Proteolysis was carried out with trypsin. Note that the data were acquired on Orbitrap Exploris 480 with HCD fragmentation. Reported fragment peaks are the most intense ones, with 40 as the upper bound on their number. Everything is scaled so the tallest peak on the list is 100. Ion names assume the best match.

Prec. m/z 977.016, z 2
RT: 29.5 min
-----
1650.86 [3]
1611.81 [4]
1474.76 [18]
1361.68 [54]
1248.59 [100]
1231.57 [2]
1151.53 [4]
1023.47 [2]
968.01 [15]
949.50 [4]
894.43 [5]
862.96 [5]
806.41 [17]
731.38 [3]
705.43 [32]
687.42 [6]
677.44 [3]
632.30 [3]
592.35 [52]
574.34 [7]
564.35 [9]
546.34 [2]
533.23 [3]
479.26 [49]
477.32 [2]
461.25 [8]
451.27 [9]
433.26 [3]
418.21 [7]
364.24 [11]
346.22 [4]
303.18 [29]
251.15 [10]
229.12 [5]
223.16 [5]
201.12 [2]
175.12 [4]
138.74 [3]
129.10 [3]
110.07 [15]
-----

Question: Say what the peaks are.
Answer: y1 at 175.12, y2 at 303.18, y3 at 418.21, y4 at 533.23, y5 at 632.30, y6 at 731.38, y7 at 894.43, y8 at 1023.47, y9 at 1151.53, y10 at 1248.59, y11 at 1361.68, y12 at 1474.76, y13 at 1611.81, y13(2+) at 806.41, y14(2+) at 862.96, b2 at 229.12, b4 at 479.26, b5 at 592.35, b6 at 705.43, b14 at 1650.86, y10-NH3 at 1231.57, b4-H2O at 461.25, b5-H2O at 574.34, b6-H2O at 687.42, a2 at 201.12, a4 at 451.27, a5 at 564.35, a6 at 677.44, precursor-H2O(2+) at 968.01, internal-IH-CO at 223.16, internal-IH at 251.15, internal-IHI at 364.24, internal-IHIL at 477.32, H immonium at 110.07

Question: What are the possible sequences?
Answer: EVIHILPQEYVVDDQR, probability 0.99

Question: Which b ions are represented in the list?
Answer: b2, b4, b5, b6 and b14.

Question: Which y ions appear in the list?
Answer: y1, y2, y3, y4, y5, y6, y7, y8, y9, y10, y11, y12, y13 and y14.

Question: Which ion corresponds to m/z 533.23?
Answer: It is y4 at m/z 533.23: the last 4 residues (DDQR), charge 1+.

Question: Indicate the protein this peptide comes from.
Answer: Cell division protein FtsA (ftsA, Q728V2, Nitratidesulfovibrio vulgaris), residues 122 to 137.